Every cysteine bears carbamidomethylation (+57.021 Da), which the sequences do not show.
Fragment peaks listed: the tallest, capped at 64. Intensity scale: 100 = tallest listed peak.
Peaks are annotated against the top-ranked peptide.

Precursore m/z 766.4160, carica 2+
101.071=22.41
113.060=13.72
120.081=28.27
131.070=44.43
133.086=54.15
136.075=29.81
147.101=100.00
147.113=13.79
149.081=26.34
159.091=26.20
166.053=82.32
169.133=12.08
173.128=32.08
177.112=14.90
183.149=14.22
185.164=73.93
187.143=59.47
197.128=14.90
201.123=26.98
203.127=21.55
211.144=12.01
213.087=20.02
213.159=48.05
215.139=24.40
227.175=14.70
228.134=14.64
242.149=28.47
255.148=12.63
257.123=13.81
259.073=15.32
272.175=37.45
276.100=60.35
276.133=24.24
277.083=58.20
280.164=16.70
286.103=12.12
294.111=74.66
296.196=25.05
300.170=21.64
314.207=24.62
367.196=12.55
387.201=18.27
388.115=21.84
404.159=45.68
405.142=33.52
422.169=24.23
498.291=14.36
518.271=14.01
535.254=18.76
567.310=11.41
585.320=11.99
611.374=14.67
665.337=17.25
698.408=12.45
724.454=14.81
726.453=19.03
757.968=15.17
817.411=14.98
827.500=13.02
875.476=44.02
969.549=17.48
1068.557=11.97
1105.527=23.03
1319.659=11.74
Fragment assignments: 166.053 = y1 +M[+15.9949] | 294.111 = y2 +Q | 422.169 = y3 +Q | 535.254 = y4 +L | 300.170 = b2 +WL | 387.201 = b3 +S | 276.100 = y2-H2O | 277.083 = y2-NH3 | 404.159 = y3-H2O | 405.142 = y3-NH3 | 272.175 = a2 | 296.196 = int SIL-H2O | 314.207 = int SIL | 498.291 = int PSSIL | 611.374 = int PSSILL | 101.071 = Imm-Q | 159.091 = Imm-W
Sequence: WLSPSSILLLQQM[+15.9949] - 0.99
PTMs: oxidation on M13
Molecular formula: C70H114N16O20S
Theoretical neutral mass: 1530.8116 Da
Mass error: +3.8 ppm
Bonds covered: 6 of 12
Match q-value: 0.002
Taxon: Homo sapiens
Precursor neutral mass: 1530.817 Da

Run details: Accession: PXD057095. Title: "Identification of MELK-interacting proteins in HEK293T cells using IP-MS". The sample derives from Homo sapiens. Sample conditions: strain: HEK293T; material: cell lysate; extract: anti-FLAG immunoprecipitate, 3×FLAG peptide eluate; time: 48 h after transfection. Protease used: trypsin. Fragmentation was carried out by HCD, with Q Exactive HF as the instrument.